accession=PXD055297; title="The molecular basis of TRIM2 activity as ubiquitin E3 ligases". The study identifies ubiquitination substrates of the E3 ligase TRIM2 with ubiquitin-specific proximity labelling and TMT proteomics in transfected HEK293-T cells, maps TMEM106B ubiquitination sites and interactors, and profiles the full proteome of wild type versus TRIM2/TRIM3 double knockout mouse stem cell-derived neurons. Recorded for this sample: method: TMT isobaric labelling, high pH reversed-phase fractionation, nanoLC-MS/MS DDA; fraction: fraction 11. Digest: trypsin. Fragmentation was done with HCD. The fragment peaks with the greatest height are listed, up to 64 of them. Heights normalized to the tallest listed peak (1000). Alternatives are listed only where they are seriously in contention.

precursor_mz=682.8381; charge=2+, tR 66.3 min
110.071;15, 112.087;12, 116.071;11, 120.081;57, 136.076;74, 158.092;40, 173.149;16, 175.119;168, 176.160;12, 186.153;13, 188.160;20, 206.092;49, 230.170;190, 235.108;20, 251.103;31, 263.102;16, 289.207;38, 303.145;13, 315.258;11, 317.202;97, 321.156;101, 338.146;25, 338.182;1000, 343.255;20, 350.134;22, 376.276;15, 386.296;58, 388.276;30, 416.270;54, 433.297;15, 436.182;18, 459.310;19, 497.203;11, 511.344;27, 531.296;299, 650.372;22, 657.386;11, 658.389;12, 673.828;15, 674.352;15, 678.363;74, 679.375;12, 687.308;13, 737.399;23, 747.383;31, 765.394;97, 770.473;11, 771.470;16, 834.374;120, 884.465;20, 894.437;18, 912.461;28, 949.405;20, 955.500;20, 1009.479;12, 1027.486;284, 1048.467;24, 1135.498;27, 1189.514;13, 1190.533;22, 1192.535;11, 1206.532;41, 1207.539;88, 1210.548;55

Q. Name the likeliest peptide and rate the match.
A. (tmt)-SVDFSFDYR (confidence 99%)

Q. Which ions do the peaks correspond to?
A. immonium R-NH3 112.087, immonium F 120.081, immonium Y 136.076, y1-NH3 158.092, y1 175.119, intact tag 230.170, int. FS 235.108, int. DF 263.102, a1 289.207, b1 317.202, y2-NH3 321.156, y2 338.182, int. DFS 350.134, a2 388.276, b2 416.270, y3-NH3 436.182, int. DFSF 497.203, b3 531.296, a4 650.372, precursor-H2O++ 673.828, b4 678.363, y5 687.308, a5 737.399, b5-H2O 747.383, b5 765.394, y6 834.374, a6 884.465, b6 912.461, y7 949.405, b7-H2O 1009.479, b7 1027.486, y8 1048.467, b8 1190.533